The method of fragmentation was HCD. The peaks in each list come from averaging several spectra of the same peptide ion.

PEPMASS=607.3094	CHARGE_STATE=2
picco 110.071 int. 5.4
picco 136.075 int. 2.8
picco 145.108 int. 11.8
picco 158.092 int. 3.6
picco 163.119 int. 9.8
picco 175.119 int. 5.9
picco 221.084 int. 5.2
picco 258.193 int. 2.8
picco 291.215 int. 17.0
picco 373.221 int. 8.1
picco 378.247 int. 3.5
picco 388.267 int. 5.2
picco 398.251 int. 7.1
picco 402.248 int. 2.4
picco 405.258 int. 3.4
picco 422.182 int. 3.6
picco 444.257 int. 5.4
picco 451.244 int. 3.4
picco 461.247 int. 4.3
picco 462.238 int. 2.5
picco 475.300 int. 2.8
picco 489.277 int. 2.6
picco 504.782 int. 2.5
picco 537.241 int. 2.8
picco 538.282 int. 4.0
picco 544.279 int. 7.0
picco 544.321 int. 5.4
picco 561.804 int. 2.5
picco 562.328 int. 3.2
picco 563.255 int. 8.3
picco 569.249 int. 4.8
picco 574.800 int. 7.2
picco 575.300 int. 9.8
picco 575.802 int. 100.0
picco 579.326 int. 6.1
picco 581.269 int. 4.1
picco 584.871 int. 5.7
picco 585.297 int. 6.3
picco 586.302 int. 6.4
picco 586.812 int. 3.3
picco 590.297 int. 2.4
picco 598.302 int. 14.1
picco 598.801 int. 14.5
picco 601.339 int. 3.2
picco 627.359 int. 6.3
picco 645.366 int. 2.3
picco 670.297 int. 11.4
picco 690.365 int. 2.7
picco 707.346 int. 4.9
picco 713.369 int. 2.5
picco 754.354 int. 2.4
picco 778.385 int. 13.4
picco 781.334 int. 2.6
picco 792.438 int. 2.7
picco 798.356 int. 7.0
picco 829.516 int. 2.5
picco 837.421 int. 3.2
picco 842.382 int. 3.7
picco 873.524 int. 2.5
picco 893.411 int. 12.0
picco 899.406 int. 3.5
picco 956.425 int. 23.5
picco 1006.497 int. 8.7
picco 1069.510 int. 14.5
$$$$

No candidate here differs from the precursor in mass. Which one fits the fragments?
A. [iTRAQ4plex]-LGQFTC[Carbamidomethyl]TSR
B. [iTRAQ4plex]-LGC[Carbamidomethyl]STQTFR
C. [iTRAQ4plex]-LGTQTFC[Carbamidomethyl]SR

C: [iTRAQ4plex]-LGTQTFC[Carbamidomethyl]SR. The counts of b and y ions that match are 4 for A, 4 for B and 11 for C.

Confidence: 99%
Assignments:
ion	m/z
cleaved tag	145.108
y1-NH3	158.092
y1	175.119
b1	258.193
a3	388.267
b3-H2O	398.251
y3	422.182
b4	544.321
y4	569.249
p-H2O^2	598.302
p-NH3^2	598.801
b5-H2O	627.359
b5	645.366
y5	670.297
y6-NH3	781.334
b6	792.438
y6	798.356
y7	899.406
y8	956.425